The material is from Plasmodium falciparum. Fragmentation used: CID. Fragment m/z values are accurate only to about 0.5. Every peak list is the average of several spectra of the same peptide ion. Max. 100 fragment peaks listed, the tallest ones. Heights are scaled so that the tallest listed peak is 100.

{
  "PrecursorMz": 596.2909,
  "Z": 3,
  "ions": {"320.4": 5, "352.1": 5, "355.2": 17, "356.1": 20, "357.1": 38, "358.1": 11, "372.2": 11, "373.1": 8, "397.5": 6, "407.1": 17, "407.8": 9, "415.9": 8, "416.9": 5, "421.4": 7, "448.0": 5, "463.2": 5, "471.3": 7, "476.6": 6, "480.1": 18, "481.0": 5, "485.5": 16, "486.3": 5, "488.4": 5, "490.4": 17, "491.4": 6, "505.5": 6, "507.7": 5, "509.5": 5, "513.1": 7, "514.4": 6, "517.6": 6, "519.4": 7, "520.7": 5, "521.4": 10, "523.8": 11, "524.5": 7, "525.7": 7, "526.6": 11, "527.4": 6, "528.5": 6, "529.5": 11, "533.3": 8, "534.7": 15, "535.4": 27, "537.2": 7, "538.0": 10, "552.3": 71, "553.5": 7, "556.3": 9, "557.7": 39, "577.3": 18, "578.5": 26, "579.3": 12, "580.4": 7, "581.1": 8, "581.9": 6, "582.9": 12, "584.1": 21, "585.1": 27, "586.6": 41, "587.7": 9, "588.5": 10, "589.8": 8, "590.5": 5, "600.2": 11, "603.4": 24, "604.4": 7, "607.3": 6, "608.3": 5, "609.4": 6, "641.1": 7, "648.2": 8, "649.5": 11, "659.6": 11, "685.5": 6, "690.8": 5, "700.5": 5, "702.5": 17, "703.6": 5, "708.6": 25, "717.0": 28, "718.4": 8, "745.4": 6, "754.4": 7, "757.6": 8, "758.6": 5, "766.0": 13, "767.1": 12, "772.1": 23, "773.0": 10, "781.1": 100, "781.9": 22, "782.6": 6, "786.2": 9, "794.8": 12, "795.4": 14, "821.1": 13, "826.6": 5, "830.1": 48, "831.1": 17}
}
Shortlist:
1. KKDSDS[+79.9663]SEQVLTNKK | tentative
2. KKDS[+79.9663]DSSEQVLTNKK | speculative
3. KKDSDSS[+79.9663]EQVLTNKK | speculative
Too few site-determining ions to place the modification firmly.
Ions assigned for the leading candidate: y(4) at 490.4; y(4) isotope at 491.4; y(9) 2+ at 523.8; y(5) at 603.4; y(5) isotope at 604.4; b(11) 2+ at 649.5; y(6) at 702.5; y(6) isotope at 703.6; y(12) 2+ at 708.6; y(13) 2+ at 766.0; b(14)-H3PO4 2+ at 772.1; y(14)-H3PO4 2+ at 781.1; b(14) 2+ or y(14)-H2O 2+ at 821.1; y(14) 2+ at 830.1